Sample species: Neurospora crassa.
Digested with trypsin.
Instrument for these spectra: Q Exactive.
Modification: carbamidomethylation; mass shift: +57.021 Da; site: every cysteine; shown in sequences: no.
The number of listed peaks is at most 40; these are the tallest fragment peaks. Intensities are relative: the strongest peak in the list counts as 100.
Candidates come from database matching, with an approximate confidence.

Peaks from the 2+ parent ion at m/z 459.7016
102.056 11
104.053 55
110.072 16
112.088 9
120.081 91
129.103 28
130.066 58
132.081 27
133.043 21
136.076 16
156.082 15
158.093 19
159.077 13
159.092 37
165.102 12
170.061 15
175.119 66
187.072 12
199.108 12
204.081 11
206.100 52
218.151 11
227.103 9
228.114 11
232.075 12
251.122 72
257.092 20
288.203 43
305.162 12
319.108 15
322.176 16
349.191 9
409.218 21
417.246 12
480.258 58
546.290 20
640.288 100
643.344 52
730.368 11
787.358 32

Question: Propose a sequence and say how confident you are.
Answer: MFCASFR
Confidence in the match: very strong, 99%

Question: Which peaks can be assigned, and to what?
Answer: imm. M 104.053; imm. R-NH3 112.088; imm. F 120.081; imm. C(cam) 133.043; y(1)-NH3 158.093; int AS 159.077; y(1) 175.119; int CA-CO 204.081; int CA 232.075; a(2) 251.122; y(2)-NH3 305.162; int CAS 319.108; y(3) 409.218; y(4) 480.258; y(5) 640.288; y(6) 787.358

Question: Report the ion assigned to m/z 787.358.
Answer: m/z 787.358 represents y(6), namely the last 6 residues (FCASFR), charge 1+.